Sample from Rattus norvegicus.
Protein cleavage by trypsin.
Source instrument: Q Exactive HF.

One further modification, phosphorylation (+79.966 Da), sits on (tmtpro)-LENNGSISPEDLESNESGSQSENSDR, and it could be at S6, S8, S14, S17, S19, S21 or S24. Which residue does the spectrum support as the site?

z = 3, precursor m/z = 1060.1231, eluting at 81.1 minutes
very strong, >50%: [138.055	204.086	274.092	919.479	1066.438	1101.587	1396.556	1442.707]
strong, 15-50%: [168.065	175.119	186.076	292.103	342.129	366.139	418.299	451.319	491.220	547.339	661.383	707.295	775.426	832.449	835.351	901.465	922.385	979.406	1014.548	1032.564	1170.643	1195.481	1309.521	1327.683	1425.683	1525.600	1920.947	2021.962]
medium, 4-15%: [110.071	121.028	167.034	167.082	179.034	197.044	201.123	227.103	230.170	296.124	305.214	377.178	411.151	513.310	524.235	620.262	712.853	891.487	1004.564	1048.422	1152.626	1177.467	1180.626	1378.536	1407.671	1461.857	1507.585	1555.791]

Compatible with b6 at 919.479 and b7 at 1032.564: S8. Not compatible: S6. The fragment evidence, y13 at 1396.556 and y14 at 1525.600, agrees with S8 but not with S14. Judged by y10 at 1066.438, y13 at 1396.556 and y14 at 1525.600, the fit is to S8 and not to S17. The site turns out to be S8: (tmtpro)-LENNGSIS(ph)PEDLESNESGSQSENSDR.

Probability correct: 99%
Fragment matches: 175.119 y1; 377.178 y3; 491.220 y4; 620.262 y5; 707.295 y6; 835.351 y7; 922.385 y8; 979.406 y9; 1066.438 y10; 1195.481 y11; 1309.521 y12; 1396.556 y13; 1525.600 y14; 418.299 b1; 547.339 b2; 661.383 b3; 775.426 b4; 832.449 b5; 919.479 b6; 1032.564 b7; 1048.422 y10-H2O; 1177.467 y11-H2O; 1378.536 y13-H2O; 1507.585 y14-H2O; 901.465 b6-H2O; 1014.548 b7-H2O; 1101.587 b8-H3PO4; 1327.683 b10-H3PO4; 1442.707 b11-H3PO4; 1555.791 b12-H3PO4; 891.487 a6; 1004.564 a7; 201.123 int(SI); 227.103 int(PE); 342.129 int(PED); 305.214 intact tag